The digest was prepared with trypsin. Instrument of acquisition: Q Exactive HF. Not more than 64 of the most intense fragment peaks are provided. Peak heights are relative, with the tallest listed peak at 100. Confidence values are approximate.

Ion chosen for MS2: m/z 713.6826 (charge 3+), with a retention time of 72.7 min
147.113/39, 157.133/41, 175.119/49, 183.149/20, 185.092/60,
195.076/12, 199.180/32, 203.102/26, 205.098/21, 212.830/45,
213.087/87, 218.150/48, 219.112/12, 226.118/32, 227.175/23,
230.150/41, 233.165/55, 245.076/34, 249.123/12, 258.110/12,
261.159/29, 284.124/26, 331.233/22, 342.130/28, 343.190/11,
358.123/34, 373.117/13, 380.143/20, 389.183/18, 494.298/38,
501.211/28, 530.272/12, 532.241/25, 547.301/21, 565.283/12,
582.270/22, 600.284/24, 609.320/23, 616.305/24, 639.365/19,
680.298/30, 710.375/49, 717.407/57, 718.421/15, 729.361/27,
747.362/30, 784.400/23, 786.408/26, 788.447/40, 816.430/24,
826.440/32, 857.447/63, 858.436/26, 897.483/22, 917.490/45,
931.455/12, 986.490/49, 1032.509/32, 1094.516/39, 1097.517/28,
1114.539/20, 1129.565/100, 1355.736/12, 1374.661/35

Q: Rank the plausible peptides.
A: ETAFTKSPYQEFTDYLAK (99%)

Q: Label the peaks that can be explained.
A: y1 (147.11) | a2 (203.10) | b2-H2O (213.09) | y2 (218.15) | b3-H2O (284.12) | y3 (331.23) | internal-TDY (380.14) | internal-PYQ (389.18) | y4 (494.30) | b5-H2O (532.24) | y5 (609.32) | y6 (710.38) | b7-H2O (747.36) | y7 (857.45) | y8 (986.49) | y9-NH3 (1097.52) | y9 (1114.54) | y11 (1374.66)